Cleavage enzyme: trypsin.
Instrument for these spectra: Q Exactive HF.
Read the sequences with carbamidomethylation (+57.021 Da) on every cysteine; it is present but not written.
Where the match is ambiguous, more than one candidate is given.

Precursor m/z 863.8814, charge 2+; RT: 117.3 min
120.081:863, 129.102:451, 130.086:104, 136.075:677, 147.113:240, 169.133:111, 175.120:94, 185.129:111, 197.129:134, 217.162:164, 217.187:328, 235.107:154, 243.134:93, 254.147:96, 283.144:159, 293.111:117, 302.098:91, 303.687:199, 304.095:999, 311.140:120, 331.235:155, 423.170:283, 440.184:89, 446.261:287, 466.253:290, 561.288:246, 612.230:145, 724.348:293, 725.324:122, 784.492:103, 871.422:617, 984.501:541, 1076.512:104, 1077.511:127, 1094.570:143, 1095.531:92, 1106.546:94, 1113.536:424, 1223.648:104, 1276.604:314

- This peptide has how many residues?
  Peptide length = 14 residues.

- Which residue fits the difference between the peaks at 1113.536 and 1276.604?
  The residue mass of tyrosine (Y) is 163.063, which matches the gap of 163.068.

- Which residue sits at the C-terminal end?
  K = lysine.

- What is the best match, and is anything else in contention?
  1. MGDFYELFYDDAIK - good

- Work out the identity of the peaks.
  304.095	b3
120.081	imm F
136.075	imm Y
871.422	y7
984.501	y8
129.102	y1-H2O
1113.536	y9
1276.604	y10
724.348	y6
446.261	y4
561.288	y5
147.113	y1
283.144	int(FY-CO)
331.235	y3
311.140	int(FY)
293.111	int(YE)
185.129	int(AI)
130.086	y1-NH3
243.134	int(EL)
1095.531	y9-H2O
302.098	int(DDA)
440.184	int(FYE)

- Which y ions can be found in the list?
  y1, y3, y4, y5, y6, y7, y8, y9 and y10.